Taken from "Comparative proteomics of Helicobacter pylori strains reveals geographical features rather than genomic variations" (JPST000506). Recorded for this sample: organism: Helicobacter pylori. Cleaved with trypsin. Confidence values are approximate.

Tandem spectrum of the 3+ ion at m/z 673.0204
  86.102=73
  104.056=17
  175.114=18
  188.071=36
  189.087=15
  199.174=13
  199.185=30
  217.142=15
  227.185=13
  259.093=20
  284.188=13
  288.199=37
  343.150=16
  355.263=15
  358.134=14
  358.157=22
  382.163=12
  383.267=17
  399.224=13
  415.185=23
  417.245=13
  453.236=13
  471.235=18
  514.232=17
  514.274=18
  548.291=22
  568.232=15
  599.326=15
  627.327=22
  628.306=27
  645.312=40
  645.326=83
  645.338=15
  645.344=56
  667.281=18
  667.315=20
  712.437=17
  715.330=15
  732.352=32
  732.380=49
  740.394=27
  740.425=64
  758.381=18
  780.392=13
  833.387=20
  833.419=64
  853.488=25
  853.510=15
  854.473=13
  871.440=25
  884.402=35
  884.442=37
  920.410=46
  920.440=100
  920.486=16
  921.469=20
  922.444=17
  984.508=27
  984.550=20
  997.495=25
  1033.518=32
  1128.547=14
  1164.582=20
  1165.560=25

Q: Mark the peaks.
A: 288.199 (y2), 417.245 (y3), 548.291 (y4), 645.338 (y5), 732.380 (y6), 833.419 (y7), 920.440 (y8), 1033.518 (y9), 1164.582 (y10), 383.267 (b4), 740.425 (b7), 853.510 (b8), 984.550 (b9), 627.327 (y5-H2O), 628.306 (y5-NH3), 715.330 (y6-NH3), 399.224 (internal LGVE), 415.185 (internal GVEE)

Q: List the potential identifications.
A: ILGVEEVIMLSTSPMELR
Est. probability: 99%

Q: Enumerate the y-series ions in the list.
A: y2, y3, y4, y5, y6, y7, y8, y9 and y10.